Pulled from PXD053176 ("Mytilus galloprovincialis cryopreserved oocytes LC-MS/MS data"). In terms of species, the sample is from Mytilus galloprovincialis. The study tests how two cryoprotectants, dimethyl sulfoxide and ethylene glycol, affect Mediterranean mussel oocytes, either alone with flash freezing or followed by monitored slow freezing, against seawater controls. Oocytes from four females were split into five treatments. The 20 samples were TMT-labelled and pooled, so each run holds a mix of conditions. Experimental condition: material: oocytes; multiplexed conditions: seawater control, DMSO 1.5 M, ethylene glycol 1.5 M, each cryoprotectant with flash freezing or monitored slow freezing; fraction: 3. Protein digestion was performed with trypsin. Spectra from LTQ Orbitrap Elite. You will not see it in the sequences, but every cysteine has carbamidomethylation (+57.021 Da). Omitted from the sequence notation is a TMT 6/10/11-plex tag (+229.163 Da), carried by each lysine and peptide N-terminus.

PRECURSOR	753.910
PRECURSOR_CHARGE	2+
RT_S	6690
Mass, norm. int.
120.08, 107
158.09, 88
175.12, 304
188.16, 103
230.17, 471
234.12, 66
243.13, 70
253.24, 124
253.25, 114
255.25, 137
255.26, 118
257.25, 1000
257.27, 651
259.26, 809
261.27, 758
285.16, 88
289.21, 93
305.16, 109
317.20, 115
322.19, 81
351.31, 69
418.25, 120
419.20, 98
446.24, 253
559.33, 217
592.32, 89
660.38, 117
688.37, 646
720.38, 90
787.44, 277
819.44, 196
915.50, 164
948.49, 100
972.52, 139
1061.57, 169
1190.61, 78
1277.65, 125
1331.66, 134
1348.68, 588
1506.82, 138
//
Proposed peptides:
- SELEVQGVNFR, 0.99
PTMs: only the fixed ones; Elemental formula: C63[13C]4H108N17[15N]O21; Monoisotopic mass: 1505.8041 Da; Explained intensity: 47%; Precursor neutral mass: 1505.805 Da
Ion assignments: [(175.12, "y1"), (322.19, "y2"), (592.32, "y5"), (720.38, "y6"), (819.44, "y7"), (948.49, "y8"), (1061.57, "y9"), (1190.61, "y10"), (317.20, "b1"), (446.24, "b2"), (559.33, "b3"), (688.37, "b4"), (787.44, "b5"), (915.50, "b6"), (972.52, "b7"), (158.09, "y1-NH3"), (305.16, "y2-NH3"), (419.20, "y3-NH3"), (289.21, "a1"), (418.25, "a2"), (660.38, "a4"), (1506.82, "precursor"), (285.16, "internal-VQG"), (120.08, "imm(F)"), (230.17, "tag ion")]